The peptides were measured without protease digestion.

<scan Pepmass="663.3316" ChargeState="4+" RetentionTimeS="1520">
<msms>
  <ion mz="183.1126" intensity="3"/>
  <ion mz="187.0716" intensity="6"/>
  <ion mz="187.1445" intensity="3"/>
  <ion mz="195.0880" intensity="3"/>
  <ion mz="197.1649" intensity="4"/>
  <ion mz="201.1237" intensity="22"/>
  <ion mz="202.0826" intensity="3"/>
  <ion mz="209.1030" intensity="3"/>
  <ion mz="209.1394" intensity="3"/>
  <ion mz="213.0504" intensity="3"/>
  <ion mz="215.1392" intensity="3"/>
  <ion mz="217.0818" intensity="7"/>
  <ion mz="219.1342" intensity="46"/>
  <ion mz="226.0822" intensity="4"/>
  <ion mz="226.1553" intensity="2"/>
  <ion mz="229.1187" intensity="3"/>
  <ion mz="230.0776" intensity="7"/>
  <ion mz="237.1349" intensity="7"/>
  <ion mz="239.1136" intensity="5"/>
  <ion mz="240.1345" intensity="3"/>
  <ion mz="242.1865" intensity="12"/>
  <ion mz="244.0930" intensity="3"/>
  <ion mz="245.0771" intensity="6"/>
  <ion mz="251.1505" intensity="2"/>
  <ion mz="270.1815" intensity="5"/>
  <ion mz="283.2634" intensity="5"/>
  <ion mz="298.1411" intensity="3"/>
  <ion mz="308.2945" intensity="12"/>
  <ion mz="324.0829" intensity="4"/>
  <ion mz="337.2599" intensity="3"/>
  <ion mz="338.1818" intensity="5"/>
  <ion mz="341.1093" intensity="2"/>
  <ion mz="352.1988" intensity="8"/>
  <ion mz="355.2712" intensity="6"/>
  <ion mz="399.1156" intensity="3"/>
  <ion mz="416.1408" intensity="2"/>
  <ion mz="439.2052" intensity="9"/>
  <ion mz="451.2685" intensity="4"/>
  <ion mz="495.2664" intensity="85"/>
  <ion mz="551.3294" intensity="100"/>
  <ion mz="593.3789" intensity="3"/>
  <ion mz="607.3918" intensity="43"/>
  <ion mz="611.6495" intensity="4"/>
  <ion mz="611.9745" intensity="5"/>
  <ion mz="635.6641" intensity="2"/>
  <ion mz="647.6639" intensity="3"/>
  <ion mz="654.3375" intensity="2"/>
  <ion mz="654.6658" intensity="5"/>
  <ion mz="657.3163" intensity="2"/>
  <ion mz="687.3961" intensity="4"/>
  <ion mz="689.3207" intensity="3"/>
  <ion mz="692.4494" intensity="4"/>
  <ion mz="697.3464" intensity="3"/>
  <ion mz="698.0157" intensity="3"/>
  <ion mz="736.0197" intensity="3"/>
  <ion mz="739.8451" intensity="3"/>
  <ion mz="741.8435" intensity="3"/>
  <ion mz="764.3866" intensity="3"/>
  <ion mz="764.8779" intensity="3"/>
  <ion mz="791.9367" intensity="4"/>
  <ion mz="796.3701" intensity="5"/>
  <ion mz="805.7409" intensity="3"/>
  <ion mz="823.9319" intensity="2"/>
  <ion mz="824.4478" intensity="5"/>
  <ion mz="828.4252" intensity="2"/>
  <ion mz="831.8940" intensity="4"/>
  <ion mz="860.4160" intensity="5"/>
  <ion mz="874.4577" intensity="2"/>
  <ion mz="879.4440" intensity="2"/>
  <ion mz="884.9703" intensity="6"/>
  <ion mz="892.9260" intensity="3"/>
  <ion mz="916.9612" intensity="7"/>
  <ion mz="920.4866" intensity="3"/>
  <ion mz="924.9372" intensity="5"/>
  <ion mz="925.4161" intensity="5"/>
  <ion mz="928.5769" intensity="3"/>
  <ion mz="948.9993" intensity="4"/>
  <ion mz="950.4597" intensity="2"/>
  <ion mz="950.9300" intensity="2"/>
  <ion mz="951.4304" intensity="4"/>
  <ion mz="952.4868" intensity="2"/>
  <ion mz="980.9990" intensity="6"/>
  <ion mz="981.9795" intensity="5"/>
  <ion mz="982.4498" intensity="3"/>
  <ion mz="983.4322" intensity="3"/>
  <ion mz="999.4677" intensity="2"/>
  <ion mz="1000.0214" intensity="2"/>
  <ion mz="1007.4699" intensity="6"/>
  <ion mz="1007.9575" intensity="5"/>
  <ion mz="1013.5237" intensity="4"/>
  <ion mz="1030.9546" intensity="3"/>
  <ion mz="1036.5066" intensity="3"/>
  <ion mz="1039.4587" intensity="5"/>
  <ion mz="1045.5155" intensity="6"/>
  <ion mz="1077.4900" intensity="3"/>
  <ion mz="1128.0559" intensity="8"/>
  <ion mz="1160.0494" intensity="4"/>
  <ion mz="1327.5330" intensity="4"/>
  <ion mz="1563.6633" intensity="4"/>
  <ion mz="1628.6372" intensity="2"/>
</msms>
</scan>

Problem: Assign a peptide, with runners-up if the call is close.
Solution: IKITHVHVHM[Oxidation]RYDADAGENDLSL
P(correct): 0.98

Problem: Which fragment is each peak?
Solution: 219.1342 (y2) | 201.1237 (y2-H2O) | 242.1865 (b2) | 352.1988 (internal ITH) | 916.9612 (b15++) | 1045.5155 (b18++) | 980.9990 (b17++) | 355.2712 (b3) | 338.1818 (internal THV) | 654.6658 (b17+++ 13C) | 451.2685 (internal ITHV) | 611.6495 (b15+++) | 692.4494 (b6) | 1160.0494 (b20++) | 697.3464 (b18+++) | 928.5769 (b8) | 244.0930 (internal DAG) | 337.2599 (b3-H2O) | 1036.5066 (b18-H2O++) | 593.3789 (b5) | 654.3375 (b17+++) | 952.4868 (b16++) | 823.9319 (b13++) | 416.1408 (internal GEND)

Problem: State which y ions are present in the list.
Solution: y2.

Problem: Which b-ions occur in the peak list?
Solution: b2, b3, b5, b6, b8, b13, b15, b16, b17, b18 and b20.

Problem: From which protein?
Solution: Vitamin K-dependent protein Z (PROZ, P22891), residues 242 to 264.

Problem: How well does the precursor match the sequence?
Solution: Theory gives m/z 663.3315; the error is then +0.1 ppm.